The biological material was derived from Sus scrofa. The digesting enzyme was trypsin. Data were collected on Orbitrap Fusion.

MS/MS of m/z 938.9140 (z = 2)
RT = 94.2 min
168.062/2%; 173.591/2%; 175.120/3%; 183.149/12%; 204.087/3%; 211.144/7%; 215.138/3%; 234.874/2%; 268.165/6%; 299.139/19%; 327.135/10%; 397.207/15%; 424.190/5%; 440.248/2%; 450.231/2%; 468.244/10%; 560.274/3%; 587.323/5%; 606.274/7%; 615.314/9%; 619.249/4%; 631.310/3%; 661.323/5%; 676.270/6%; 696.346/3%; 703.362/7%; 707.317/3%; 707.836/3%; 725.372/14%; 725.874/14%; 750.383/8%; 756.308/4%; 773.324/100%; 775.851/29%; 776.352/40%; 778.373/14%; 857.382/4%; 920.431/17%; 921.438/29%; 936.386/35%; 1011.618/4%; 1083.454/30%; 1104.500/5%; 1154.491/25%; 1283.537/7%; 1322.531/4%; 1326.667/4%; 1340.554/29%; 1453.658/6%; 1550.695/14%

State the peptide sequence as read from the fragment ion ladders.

Neutral mass 1875.813 Da (precursor m/z 938.9140, 2+).

Starting from water plus a proton (19.018), the y series reads from the C-terminus:
y1 175.120: +156.102 = R
y 619.249: +444.129 = an unresolved gap
y 676.270: +57.021 = G
y 773.324: +97.054 = P
y 936.386: +163.062 = Y
y 1083.454: +147.068 = F
y 1154.491: +71.037 = A
y 1283.537: +129.046 = E
y 1340.554: +57.017 = G
y 1550.695: +210.141 = a gap that fits L/I + P (order open)
Difference between MH+ and the last y ion: 326.13 = a gap consistent with Y + Y

The b ions, taken from the N-terminus, build up from a proton (1.007):
b2 327.135: +326.128 = a gap consistent with Y + Y
b3 424.190: +97.055 = P
b 1104.500: +680.310 = an unresolved gap

From b 424.190, y 1340.554 and the neutral mass: 113.08 = L/I

So far the sequence reads <gap 326.128>PLGEAFYPG<gap 444.129>R, with masses in place of the unread parts. Read L as L or I.

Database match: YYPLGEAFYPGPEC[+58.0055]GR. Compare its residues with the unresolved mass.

YY weighs 326.127, for the gap of 326.128.
PEC[+58.0055]G weighs 444.131, for the gap of 444.129.
The whole peptide comes to 1875.814 Da, against 1875.813 measured.

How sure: 99%
Peak identities: y7 at 773.32, b7-H2O at 776.35, y8 at 936.39, y9 at 1083.45, y12 at 1340.55, y14^2 at 775.85, y10 at 1154.49, a2 at 299.14, int PLGE at 397.21, y14 at 1550.70, int PL-CO at 183.15, int PLGEA at 468.24, b2 at 327.14, int PLGEAF at 615.31, y11 at 1283.54, int PL at 211.14, y6 at 676.27, int PLG at 268.17, b3 at 424.19, b9 at 1104.50, y15^2 at 857.38, y5 at 619.25, y1 at 175.12